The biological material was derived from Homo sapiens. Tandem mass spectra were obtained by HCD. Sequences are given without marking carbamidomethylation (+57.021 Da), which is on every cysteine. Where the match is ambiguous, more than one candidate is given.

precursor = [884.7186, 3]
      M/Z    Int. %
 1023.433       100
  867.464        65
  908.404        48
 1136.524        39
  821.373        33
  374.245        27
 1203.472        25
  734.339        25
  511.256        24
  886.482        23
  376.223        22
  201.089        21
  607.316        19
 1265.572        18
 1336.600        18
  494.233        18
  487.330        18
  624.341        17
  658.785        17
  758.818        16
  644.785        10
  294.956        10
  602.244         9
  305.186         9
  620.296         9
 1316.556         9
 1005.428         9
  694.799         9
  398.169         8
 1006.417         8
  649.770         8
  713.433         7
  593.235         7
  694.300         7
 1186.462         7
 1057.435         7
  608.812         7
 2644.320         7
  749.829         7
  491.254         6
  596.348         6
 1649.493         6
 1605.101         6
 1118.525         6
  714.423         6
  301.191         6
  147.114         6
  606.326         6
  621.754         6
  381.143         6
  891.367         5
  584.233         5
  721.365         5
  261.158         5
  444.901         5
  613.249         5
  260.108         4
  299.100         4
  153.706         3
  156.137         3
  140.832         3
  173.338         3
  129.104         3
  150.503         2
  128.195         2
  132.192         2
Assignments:
mz,ion
147.11,y1 +K
305.19,y3 +GT
376.22,y4 +A
491.25,y5 +D
620.30,y6 +E
734.34,y7 +N
821.37,y8 +S
908.40,y9 +S
1023.43,y10 +D
1136.52,y11 +L
1265.57,y12 +E
1336.60,y13 +A
260.11,b2 +MQ
613.25,b5 +ESH
1203.47,b11
602.24,b11^2+
1316.56,b12 +L
658.79,b12^2+
694.30,b13^2+ +A
758.82,b14^2+ +E
129.10,y1-H2O
1005.43,y10-H2O
593.24,b11-H2O^2+
649.77,b12-H2O^2+
201.09,int(AE)
694.80,b13^2+ iso1
Possible peptides:
1. MQESHTESESGLAELDSSNEDAGTK (very high)
Theoretical neutral mass: 2651.1141 Da | Precursor mass error: +7.5 ppm | Bond coverage: 15 of 24 | Taxon: Homo sapiens | Measured neutral mass: 2651.134 Da | Residues the ladder does not order: M1-Q2, E3-H5, T6-G11, G23-T24